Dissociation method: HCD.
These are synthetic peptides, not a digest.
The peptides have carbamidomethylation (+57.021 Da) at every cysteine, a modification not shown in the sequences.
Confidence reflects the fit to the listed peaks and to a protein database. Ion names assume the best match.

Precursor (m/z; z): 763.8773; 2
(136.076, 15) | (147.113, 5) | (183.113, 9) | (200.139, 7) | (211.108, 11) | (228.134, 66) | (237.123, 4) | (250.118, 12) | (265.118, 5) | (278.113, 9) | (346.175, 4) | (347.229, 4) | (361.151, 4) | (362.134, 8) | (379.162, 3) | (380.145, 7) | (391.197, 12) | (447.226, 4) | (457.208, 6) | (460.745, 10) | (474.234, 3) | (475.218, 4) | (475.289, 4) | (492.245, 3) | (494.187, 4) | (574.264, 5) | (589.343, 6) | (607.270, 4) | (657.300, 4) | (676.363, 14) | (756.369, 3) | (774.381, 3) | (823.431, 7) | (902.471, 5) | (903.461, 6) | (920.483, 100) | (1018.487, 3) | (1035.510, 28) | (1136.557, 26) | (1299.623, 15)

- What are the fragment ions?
  136.076 (immonium Y), 147.113 (y1+), 200.139 (a2+), 211.108 (b2-NH3+), 228.134 (b2+), 237.123 (internal YT-CO), 250.118 (internal NY-CO), 265.118 (internal YT), 278.113 (internal NY), 347.229 (y3+), 361.151 (internal NYT-H2O), 362.134 (internal YTD-H2O), 379.162 (internal NYT), 380.145 (internal YTD), 391.197 (b3+), 460.745 (y8++), 474.234 (b4-H2O+), 475.218 (b4-NH3+), 475.289 (y4+), 492.245 (b4+), 494.187 (internal NYTD), 574.264 (internal PFSNQ), 607.270 (b5+), 676.363 (y6+), 823.431 (y7+), 902.471 (y8-H2O+), 903.461 (y8-NH3+), 920.483 (y8+), 1018.487 (y9-NH3+), 1035.510 (y9+), 1136.557 (y10+), 1299.623 (y11+)

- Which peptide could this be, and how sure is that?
  INYTDPFSNQTVK 99%